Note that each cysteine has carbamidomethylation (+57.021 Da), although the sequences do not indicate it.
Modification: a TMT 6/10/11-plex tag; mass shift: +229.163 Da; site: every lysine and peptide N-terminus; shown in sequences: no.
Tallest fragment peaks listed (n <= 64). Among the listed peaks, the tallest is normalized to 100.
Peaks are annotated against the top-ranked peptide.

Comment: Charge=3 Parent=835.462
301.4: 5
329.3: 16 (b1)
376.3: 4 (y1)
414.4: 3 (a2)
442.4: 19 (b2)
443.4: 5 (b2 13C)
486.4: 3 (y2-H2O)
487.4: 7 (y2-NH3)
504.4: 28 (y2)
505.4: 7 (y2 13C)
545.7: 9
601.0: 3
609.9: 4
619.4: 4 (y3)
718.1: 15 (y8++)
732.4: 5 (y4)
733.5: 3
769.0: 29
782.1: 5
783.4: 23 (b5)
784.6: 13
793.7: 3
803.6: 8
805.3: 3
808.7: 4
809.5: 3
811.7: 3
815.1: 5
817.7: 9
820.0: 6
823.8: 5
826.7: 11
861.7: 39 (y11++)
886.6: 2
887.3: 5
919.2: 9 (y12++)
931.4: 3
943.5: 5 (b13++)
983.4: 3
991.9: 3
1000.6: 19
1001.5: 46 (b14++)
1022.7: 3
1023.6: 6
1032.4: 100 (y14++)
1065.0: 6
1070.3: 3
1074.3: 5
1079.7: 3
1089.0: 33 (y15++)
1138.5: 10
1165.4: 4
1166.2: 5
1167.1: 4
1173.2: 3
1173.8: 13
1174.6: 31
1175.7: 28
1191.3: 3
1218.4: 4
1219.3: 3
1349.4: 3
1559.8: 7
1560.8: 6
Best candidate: VIPEDASESEEKLDQK
Est. probability: 99%
Other possibilities: n/a
Mods: only the fixed ones
Chemical formula: C100[13C]12H185N22[15N]3O38
Theoretical neutral mass: 2503.3626 Da
Share of listed intensity explained: 54%
Bond coverage: 9 of 15
Taxon: Homo sapiens
Precursor neutral mass: 2503.364 Da
Residues whose order the peaks leave open: P3-E4, A6-E8, S9-K12

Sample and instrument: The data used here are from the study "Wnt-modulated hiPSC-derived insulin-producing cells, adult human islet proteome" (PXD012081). Species of origin: Homo sapiens. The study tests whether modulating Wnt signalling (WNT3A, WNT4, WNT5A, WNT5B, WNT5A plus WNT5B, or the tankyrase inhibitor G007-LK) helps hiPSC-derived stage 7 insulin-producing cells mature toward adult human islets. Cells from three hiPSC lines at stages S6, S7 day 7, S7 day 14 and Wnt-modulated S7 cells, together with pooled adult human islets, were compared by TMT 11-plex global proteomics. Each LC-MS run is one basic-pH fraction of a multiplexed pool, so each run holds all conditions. The digestion used trypsin. The measurements used Orbitrap Fusion as the mass spectrometer and CID for fragmentation. MS2 resolution: low (0.5 m/z tolerance).